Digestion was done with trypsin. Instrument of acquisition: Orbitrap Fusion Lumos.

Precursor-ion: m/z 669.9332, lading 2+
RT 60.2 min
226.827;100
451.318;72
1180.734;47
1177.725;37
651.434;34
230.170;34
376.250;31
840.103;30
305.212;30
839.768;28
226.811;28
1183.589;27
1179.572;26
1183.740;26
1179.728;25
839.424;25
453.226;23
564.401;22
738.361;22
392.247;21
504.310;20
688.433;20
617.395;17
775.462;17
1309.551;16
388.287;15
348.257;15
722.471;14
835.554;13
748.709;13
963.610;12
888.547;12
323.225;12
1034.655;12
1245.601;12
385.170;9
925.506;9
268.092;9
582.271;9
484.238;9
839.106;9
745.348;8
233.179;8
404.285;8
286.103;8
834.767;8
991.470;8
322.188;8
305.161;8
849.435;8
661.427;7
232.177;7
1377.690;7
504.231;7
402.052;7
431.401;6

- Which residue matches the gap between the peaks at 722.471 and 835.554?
  The separation is 113.083, consistent with leucine or isoleucine (L/I) at residue mass 113.084.

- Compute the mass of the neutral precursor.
  In daltons, 1337.852, from (m/z − 1.00728) × 2.

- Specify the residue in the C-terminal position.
  It is lysine (K).

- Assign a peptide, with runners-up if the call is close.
    [TMTpro]-AQLASLK[TMTpro] (0.99)

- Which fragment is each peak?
  305.212 (intact tag), 348.257 (a1), 376.250 (b1), 451.318 (y1), 504.310 (b2), 564.401 (y2), 617.395 (b3), 651.434 (y3), 688.433 (b4), 722.471 (y4), 775.462 (b5), 835.554 (y5), 888.547 (b6), 963.610 (y6)

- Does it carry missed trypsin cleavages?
  Count: 0.

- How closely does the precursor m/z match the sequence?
  The m/z should be 669.9337 in theory, so the error is -0.7 ppm.

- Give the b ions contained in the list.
  b1, b2, b3, b4, b5 and b6.